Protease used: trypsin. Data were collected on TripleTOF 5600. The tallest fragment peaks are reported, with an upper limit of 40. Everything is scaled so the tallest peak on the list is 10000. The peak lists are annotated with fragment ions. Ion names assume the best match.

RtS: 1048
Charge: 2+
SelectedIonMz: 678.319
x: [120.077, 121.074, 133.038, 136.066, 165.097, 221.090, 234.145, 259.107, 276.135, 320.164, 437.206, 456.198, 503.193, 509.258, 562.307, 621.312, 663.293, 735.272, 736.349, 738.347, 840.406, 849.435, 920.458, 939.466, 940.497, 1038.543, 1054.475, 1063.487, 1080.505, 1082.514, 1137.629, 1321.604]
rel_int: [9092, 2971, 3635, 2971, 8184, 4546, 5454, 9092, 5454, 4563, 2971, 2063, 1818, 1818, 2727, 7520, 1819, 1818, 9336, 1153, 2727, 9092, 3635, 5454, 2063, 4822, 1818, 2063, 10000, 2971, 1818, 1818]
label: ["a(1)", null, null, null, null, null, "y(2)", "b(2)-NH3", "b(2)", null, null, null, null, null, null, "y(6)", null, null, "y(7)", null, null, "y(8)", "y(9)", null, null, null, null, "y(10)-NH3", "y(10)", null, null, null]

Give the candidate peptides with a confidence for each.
{"FQC(+57.02)AIDGGC(+57.02)LSK": "secure, 99%"}

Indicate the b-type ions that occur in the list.
b2.

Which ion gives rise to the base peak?
The ion observed at m/z 1080.505 is y(10). It represents the last 10 residues (CAIDGGCLSK), charge 1+.

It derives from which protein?
Thimet oligopeptidase (THOP1_2, A0A6A5DVK1), residues 627 to 638 (other genes whose proteins hold it: 1).